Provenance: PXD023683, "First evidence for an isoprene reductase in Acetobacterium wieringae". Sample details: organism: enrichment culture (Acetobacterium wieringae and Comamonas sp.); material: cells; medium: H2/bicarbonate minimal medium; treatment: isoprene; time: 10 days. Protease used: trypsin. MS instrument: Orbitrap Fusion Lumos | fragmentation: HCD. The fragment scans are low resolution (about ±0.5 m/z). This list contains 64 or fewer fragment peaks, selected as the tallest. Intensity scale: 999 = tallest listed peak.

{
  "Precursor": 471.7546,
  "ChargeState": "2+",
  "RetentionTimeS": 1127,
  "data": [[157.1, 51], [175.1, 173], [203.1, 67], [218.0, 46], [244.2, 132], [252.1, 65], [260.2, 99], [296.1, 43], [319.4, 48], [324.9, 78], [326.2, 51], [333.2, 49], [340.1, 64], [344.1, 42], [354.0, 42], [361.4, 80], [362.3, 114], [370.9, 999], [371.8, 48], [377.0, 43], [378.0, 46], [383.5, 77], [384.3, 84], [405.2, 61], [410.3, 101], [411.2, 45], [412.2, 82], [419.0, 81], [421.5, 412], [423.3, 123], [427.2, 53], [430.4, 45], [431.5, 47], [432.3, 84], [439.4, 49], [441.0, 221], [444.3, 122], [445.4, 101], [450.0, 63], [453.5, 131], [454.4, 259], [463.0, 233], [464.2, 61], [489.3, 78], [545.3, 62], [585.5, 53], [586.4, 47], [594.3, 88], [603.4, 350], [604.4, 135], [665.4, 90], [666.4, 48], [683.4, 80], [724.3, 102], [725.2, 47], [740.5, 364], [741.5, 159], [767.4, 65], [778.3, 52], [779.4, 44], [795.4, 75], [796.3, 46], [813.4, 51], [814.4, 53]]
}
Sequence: TTHNQTLK
Confidence: high, 99%
Could also be: -
Calculated mass: 941.4930 Da
Share of listed intensity explained: 53%
Bond coverage: 6 of 7
Precursor neutral mass: 941.495 Da
Order not shown by the fragments: L7-K8
Fragment ions:
260.2 y2
361.4 y3
489.3 y4
603.4 y5
740.5 y6
370.9 y6++
421.5 y7++
203.1 b2
340.1 b3
454.4 b4
683.4 b6
665.4 b6-H2O
778.3 b7-H2O
175.1 a2
463.0 precursor-H2O++
604.4 y5 iso1
741.5 y6 iso1